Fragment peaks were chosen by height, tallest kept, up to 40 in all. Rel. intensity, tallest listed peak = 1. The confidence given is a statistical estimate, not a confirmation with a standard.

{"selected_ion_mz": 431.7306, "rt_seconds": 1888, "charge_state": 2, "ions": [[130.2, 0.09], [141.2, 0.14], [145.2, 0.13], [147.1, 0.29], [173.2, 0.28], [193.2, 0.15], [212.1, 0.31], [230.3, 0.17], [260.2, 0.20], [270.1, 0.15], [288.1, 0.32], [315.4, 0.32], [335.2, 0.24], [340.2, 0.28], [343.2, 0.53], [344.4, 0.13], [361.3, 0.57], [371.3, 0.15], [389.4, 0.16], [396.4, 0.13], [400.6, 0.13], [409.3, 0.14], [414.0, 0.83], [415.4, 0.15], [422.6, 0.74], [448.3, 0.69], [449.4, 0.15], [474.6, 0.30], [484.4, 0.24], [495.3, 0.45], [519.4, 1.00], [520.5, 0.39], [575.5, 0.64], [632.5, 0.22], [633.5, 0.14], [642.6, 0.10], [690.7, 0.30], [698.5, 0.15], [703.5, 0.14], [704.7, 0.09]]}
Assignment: DLDASTLK
Reliability: 0.90
Lower-ranked matches: none
PTMs: none
Monoisotopic mass: 861.4444 Da
Intensity explained: 34%
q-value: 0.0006
From protein: E3 ubiquitin ligase TRIM40 (Trim40, Q3UWA4)
Residues: 210-217
Ion assignments:
  147.1 y1
  260.2 y2
  361.3 y3
  422.6 prec-H2O++
  448.3 y4
  449.4 y4 isotope
  519.4 y5
  520.5 y5 isotope

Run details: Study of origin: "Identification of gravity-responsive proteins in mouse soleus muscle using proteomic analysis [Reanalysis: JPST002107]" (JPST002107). In terms of species, the sample is from Mus musculus. Enzyme used for proteolysis: trypsin. Fragmentation: CID; instrument: LTQ Orbitrap Elite. MS2 resolution: low (0.5 m/z tolerance).